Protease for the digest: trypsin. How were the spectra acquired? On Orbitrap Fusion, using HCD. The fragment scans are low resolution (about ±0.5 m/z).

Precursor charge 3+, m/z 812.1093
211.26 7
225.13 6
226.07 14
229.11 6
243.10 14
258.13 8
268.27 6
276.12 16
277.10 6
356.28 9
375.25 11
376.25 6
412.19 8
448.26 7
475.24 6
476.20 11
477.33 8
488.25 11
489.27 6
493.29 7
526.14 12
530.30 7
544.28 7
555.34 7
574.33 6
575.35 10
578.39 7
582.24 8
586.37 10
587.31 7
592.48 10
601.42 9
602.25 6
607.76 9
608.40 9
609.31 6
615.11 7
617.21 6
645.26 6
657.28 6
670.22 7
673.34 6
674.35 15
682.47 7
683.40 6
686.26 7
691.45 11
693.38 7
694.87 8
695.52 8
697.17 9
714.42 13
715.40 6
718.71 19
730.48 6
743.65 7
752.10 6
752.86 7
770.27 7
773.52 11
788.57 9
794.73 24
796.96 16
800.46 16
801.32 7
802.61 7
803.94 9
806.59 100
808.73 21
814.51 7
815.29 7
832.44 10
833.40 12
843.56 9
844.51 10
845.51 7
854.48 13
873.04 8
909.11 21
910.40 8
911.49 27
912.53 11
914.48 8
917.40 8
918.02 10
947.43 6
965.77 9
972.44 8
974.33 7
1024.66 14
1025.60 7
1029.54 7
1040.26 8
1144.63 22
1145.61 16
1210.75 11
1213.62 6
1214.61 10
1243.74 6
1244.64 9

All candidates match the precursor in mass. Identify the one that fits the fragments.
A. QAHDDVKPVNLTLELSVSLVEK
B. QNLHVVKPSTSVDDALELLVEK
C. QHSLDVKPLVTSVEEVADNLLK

Option B. Matched b and y ion counts: 9 for A, 19 for B and 8 for C.

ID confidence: 0.99
Assigned peaks: 1144.63 y(10)+, 808.73 y(15)++, 1145.61 y(10)+ isotope, 276.12 y(2)+, 674.35 b(6)-NH3+, 243.10 b(2)+, 226.07 b(2)-NH3+, 691.45 b(6)+, 476.20 b(4)-NH3+, 488.25 y(4)+, 375.25 y(3)+, 601.42 y(5)+, 356.28 b(3)+, 843.56 y(7)+, 1040.26 y(19)++, 258.13 y(2)-H2O+, 914.48 y(8)+, 917.40 b(17)++, 1029.54 y(9)+, 493.29 b(4)+, 673.34 b(6)-H2O+, 730.48 y(6)+, 1243.74 y(11)+, 574.33 b(5)-H2O+, 225.13 b(2)-H2O+, 475.24 b(4)-H2O+